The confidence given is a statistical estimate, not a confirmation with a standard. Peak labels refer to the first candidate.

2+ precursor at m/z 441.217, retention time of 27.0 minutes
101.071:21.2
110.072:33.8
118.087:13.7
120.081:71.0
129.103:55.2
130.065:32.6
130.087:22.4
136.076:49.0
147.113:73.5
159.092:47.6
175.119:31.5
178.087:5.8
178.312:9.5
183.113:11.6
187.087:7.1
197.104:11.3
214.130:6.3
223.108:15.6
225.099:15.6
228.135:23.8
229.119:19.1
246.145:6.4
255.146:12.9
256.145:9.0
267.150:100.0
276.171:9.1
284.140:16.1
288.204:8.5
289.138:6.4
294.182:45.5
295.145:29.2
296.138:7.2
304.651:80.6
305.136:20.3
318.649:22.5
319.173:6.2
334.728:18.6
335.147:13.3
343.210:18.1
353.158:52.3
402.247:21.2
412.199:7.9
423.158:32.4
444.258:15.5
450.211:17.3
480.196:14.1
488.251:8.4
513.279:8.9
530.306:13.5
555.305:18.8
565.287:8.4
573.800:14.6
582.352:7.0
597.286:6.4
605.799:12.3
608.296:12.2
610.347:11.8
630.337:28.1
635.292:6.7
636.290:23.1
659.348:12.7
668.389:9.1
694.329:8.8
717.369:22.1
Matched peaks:
- 101.071: immonium Q
- 110.072: immonium H
- 118.087: y1+
- 159.092: immonium W
- 197.104: a2+
- 225.099: b2+
- 228.135: y2-H2O+
- 229.119: y2-NH3+
- 246.145: y2+
- 318.649: b5++
- 335.147: b3-H2O+
- 353.158: b3+
- 450.211: b4+
- 608.296: a5+
- 636.290: b5+
Putative peptide: HSQPWQV [95%]
PTMs: none | Molecular formula: C40H56N12O11 | Calculated monoisotopic mass: 880.4192 Da | Matched intensity: 24% | Cleavages seen: 5 of 6 | Measured neutral mass: 880.419 Da | Order taken from the database: H1-S2

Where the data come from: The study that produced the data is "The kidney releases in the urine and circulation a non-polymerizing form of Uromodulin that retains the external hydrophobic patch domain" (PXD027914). Sample origin: Homo sapiens. Sample conditions: method: Orbitrap Fusion Lumos, trypsin digest, EThcD. Enzyme used for proteolysis: trypsin. Ion dissociation was performed by HCD.